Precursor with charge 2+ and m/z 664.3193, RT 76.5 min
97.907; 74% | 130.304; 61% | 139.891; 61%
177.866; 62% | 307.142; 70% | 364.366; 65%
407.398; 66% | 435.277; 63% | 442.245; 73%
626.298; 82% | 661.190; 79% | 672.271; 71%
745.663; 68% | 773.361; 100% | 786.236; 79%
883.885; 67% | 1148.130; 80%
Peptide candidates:
* ASEGPLFYGVC[Carbamidomethyl]K 90%
Modifications: carbamidomethylation on C11
Theoretical neutral mass: 1326.6278 Da
Matched intensity: 21%
Backbone bonds with an ion: 3 of 11
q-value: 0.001
Protein match: Calcium regulated heat stable protein 1 (carhsp1, A0A671XST8)
Organism: Sparus aurata
Precursor neutral mass: 1326.624 Da
Order not fixed by the main ion series: A1-L6, Y8-V10, C11-K12
Peak assignments:
  307.142 y2
  626.298 y5
  773.361 y6

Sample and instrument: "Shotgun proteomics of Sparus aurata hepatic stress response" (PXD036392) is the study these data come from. The analysed material came from Sparus aurata. Recorded for this sample: material: liver; trial: net handling; time: 45 days. Enzyme: trypsin. MS/MS acquired on Q Exactive.